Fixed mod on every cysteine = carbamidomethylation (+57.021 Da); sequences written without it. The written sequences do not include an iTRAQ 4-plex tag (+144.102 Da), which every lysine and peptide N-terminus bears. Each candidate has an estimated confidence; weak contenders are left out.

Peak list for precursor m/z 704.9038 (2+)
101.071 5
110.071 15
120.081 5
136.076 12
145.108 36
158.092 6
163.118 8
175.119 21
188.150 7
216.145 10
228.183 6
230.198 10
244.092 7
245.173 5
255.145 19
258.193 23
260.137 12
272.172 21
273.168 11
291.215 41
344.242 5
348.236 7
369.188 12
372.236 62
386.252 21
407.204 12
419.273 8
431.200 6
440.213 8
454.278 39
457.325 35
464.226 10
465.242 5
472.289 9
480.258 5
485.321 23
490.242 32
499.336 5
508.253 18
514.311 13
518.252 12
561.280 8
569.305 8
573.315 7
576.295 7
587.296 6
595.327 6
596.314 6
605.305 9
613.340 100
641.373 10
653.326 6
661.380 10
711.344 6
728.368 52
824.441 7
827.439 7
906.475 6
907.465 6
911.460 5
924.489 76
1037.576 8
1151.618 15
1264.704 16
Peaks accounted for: 175.119: y1, 272.172: y2, 613.340: y5, 728.368: y6, 827.439: y7, 924.489: y8, 1037.576: y9, 1151.618: y10, 258.193: b1, 372.236: b2, 485.321: b3, 158.092: y1-NH3, 255.145: y2-NH3, 369.188: y3-NH3, 596.314: y5-NH3, 711.344: y6-NH3, 907.465: y8-NH3, 230.198: a1, 344.242: a2, 457.325: a3, 244.092: int(N(deam)Q), 440.213: int(PVN(deam)Q), 653.326: int(PVN(deam)QVN), 101.071: imm Q, 145.108: whole tag
Rank 1: LNIPVN(deam)QVNPR [99%]
Modified residues: deamidation on N6
Formula: C59[13C]3H105N18[15N]O18
Calculated monoisotopic mass: 1407.7956 Da
Precursor mass error: -1.8 ppm
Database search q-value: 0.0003

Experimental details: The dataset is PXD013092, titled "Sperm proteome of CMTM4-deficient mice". The sample was sourced from Mus musculus. Conditions of this sample: material: sperm; itraq mix: Cmtm4 knockout and wild type. Proteolysis was carried out with trypsin. The instrument used was Q Exactive.